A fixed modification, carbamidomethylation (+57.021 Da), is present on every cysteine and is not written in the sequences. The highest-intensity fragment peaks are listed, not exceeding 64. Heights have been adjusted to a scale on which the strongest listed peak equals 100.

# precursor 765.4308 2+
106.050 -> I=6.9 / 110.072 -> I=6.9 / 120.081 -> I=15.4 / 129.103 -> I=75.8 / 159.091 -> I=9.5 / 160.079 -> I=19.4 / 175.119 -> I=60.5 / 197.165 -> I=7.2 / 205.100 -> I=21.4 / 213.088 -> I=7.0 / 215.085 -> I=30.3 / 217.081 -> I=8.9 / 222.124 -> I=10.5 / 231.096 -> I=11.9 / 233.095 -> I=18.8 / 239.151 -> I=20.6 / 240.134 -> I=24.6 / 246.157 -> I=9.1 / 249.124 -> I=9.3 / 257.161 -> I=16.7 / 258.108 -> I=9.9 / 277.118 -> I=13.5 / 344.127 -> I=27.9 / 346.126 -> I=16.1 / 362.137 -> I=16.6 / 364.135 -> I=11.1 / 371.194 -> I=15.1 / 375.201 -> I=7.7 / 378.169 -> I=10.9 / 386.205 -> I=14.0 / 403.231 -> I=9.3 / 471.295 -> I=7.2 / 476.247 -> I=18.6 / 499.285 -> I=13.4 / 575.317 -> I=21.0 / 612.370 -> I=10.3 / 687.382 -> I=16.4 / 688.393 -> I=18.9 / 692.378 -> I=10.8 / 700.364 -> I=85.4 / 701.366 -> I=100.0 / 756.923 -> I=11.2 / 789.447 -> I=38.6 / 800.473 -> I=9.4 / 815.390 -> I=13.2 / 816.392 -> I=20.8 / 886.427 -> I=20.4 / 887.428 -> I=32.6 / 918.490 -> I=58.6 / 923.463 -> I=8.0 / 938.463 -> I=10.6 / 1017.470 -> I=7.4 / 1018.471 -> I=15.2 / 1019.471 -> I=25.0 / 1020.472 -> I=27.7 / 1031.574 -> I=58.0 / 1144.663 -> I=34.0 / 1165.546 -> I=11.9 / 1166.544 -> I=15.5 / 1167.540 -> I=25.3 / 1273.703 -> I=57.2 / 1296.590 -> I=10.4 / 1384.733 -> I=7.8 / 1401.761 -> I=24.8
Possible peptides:
1. KQELLETLVTAER: 99%
PTMs: none
Molecular formula: C66H116N18O23
Error: +0.6 ppm
Backbone bonds with an ion: 11 of 12
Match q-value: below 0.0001
Source protein: Lon protease (lon, A1B832)
Residues: 178-190
Residues whose order the peaks leave open: A11-E12
Peak annotations: 175.119 y1 | 375.201 y3 | 476.247 y4 | 575.317 y5 | 688.393 y6 | 789.447 y7 | 918.490 y8 | 1031.574 y9 | 1144.663 y10 | 1273.703 y11 | 1401.761 y12 | 257.161 b2 | 386.205 b3 | 499.285 b4 | 612.370 b5 | 1384.733 y12-17 | 692.378 y12-18(2+) | 239.151 b2-18 | 240.134 b2-17 | 471.295 a4 | 756.923 p-17(2+) | 371.194 int QEL

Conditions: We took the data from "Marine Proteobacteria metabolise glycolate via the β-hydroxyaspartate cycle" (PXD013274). Source species: Paracoccus denitrificans PD1222. Recorded for this sample: strain: PD1222; material: cells; time: mid-exponential phase; extract: SDS lysate, tryptic peptides (SP3). Peptides were generated by digestion with trypsin. Note that the instrument was Q Exactive.